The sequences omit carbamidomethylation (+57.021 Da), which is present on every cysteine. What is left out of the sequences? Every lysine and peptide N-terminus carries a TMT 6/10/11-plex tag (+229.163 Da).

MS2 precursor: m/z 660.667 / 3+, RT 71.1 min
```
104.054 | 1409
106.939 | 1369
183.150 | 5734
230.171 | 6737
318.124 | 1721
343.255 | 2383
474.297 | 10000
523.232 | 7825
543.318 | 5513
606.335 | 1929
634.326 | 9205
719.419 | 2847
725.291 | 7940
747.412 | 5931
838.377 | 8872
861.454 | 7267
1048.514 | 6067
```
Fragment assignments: 474.297 b2; 634.326 b3; 838.377 y7; 725.291 y6; 523.232 y4; 861.454 b5; 230.171 cleaved tag; 1048.514 y9; 747.412 b4; 719.419 a4; 343.255 b1; 606.335 a3; 318.124 y2-NH3; 104.054 imm. M
Peptide: LMCLNAPILSDSTCR (secure)
Molecular formula: C79[13C]4H143N22[15N]O26S3 | Calculated monoisotopic mass: 1978.9841 Da | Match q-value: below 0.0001 | From protein: trypsin (prss1, Q561Z7) | Observed mass: 1978.979 Da | Residues the ladder does not order: P7-I8, S10-D11, S12-R15

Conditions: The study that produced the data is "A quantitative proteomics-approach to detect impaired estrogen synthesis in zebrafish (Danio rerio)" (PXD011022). The sample material stems from Danio rerio. The sample: material: testis; time: 21 days exposure. Proteins were proteolysed with trypsin. Instrument = Q Exactive.